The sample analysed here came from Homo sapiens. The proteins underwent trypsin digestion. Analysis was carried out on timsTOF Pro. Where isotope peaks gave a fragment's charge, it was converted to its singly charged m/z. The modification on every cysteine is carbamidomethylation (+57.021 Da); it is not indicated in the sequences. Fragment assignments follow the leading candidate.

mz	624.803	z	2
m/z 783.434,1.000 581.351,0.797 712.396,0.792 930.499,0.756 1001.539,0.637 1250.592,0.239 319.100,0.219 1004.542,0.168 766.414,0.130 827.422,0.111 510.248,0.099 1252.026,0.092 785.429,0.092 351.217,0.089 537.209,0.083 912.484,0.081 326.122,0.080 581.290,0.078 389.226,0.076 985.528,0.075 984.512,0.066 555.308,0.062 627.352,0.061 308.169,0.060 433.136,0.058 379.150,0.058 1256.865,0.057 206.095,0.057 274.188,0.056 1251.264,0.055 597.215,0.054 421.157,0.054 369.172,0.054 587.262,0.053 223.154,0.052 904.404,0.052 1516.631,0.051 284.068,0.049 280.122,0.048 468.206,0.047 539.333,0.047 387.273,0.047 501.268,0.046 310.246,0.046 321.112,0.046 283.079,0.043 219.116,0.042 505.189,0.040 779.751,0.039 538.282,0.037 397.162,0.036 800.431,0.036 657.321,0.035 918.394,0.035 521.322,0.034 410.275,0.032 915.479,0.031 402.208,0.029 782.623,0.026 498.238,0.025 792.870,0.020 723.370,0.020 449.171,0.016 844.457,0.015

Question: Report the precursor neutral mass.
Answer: Result 1247.591 Da; calc: (m/z − 1.00728) × 2.

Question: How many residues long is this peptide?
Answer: Number of residues: 11.

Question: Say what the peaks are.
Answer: 274.188 is y2+ | 387.273 is y3+ | 581.351 is y5+ | 712.396 is y6+ | 783.434 is y7+ | 930.499 is y8+ | 1001.539 is y9+ | 501.268 is y9++ | 581.290 is y10++ | 537.209 is b5+ | 766.414 is y7-NH3+ | 984.512 is y9-NH3+ | 219.116 is int(AF)

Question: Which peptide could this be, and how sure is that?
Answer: SCAFAMGHLVR [99%]